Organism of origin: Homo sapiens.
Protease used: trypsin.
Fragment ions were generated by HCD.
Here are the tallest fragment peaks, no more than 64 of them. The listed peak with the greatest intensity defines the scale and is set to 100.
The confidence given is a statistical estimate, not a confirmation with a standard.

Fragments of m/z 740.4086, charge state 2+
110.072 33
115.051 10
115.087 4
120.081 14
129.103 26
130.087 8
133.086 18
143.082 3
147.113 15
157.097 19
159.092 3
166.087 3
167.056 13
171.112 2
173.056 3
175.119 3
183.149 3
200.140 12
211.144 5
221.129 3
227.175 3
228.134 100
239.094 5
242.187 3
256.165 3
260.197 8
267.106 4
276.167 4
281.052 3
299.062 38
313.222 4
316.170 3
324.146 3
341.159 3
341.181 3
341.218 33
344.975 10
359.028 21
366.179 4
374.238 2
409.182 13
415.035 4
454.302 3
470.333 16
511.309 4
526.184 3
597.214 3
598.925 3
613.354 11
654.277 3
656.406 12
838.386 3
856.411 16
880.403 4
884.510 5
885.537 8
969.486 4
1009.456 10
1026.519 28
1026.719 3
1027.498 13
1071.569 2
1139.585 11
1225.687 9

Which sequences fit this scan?
(carb)-ALLLGLAC(cam)NHNLK - 99%

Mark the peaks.
110.07 Imm-H
115.05 b1
129.10 y1-H2O
130.09 y1-NH3
147.11 y1
171.11 int LG
200.14 a2
227.18 int LL
228.13 b2
242.19 y2-H2O
260.20 y2
313.22 a3
341.22 b3
374.24 y3
454.30 b4
526.18 int C(cam)NHN
856.41 y7
969.49 y8
1026.52 y9
1139.59 y10

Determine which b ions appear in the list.
b1, b2, b3 and b4.

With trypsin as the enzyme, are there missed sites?
The peptide contains none.

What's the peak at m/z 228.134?
The m/z 228.134 peak is b2, meaning the first 2 residues (AL), charge 1+.